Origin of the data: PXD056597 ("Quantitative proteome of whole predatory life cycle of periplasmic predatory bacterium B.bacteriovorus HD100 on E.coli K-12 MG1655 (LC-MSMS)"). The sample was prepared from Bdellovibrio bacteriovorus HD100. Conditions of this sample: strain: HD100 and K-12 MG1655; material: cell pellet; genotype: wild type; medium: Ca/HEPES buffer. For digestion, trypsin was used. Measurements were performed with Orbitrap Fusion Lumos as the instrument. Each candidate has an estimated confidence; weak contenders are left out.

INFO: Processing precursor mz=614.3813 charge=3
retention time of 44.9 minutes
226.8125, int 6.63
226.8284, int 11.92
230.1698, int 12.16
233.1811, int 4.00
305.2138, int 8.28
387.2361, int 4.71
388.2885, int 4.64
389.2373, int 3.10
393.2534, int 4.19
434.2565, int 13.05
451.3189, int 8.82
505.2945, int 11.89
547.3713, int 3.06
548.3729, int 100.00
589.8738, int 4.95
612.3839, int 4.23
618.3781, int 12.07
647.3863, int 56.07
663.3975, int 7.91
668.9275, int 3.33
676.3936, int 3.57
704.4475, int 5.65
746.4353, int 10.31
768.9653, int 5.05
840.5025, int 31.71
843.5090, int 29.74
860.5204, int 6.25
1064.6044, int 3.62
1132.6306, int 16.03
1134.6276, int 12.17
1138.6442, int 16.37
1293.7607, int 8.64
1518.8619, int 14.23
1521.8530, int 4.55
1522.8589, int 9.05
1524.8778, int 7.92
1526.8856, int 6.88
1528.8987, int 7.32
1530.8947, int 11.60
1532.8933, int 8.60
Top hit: (tmtpro)-EAIQK(tmtpro)DPK(tmtpro) 99%
Modified residues: a TMTpro tag on the N-terminus, a TMTpro tag on K5 and a TMTpro tag on K8
Chemical formula: C64[13C]21H144N14[15N]6O23
Calculated mass: 1840.1240 Da
Mass error: -1.0 ppm
Share of listed intensity explained: 51%
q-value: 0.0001
Protein: Probable O-linked GlcNAc transferase (Bd3840, Q6MGT2)
Protein positions: 301-308
Taxon: Bdellovibrio bacteriovorus
Observed mass: 1840.122 Da
Assignments:
305.2138: whole tag
434.2565: b1
451.3189: y1
505.2945: b2
548.3729: y2
589.8738: b5^2+
612.3839: y5^2+
618.3781: b3
647.3863: b6^2+
663.3975: y3
668.9275: y6^2+
676.3936: internal QK(tmtpro)D
704.4475: y7^2+
746.4353: b4
1293.7607: b6